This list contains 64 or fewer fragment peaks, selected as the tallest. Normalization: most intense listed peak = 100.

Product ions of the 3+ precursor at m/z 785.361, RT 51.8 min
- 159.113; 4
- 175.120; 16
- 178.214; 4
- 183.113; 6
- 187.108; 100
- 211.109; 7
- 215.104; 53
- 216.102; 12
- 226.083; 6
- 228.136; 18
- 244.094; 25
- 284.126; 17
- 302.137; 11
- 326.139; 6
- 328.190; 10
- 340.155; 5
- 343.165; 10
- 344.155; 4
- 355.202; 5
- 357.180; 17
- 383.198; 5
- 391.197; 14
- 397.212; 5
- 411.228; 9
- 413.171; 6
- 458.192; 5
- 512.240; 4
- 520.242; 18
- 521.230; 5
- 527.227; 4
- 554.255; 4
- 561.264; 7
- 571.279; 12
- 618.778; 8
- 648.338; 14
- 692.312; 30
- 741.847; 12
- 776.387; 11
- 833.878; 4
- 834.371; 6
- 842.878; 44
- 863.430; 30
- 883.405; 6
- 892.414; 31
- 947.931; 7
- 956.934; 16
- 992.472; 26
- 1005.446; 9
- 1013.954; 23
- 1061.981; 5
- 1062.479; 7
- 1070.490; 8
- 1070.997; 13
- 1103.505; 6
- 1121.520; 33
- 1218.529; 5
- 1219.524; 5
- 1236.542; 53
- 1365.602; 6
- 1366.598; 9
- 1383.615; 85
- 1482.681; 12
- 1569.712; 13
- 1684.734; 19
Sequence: N[Deamidated]VLNEVDSIFDEDSQKETDR (0.95)
Calculated mass: 2353.0557 Da; Bonds covered: 14 of 19; Observed mass: 2353.061 Da; Order taken from the database: N1-V2, I9-D11, E12-D13, T18-D19
Fragment annotation: 175.120 -> y1; 391.197 -> y3; 520.242 -> y4; 648.338 -> y5; 776.387 -> y6; 863.430 -> y7; 554.255 -> y9++; 1482.681 -> y12; 741.847 -> y12++; 1569.712 -> y13; 1684.734 -> y14; 842.878 -> y14++; 892.414 -> y15++; 956.934 -> y16++; 1013.954 -> y17++; 1070.490 -> y18++; 215.104 -> b2; 328.190 -> b3; 571.279 -> b5; 833.878 -> y14-H2O++; 834.371 -> y14-NH3++; 883.405 -> y15-H2O++; 947.931 -> y16-H2O++; 1005.446 -> y17-NH3++; 1061.981 -> y18-NH3++; 187.108 -> a2; 216.102 -> internal SQ; 226.083 -> internal NE-H2O; 228.136 -> internal LN; 244.094 -> internal NE; 284.126 -> internal VDS-H2O; 302.137 -> internal VDS; 343.165 -> internal NEV; 357.180 -> internal LNE; 458.192 -> internal NEVD; 1062.479 -> y18-NH3++ iso1; 1070.997 -> y18++ iso1

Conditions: Derived from Pyropia haitanensis. Experimental condition: material: thalli; treatment: hydrated (control). Protease: trypsin. The peptide ions were fragmented by HCD; the mass spectrometer was Orbitrap Fusion Lumos.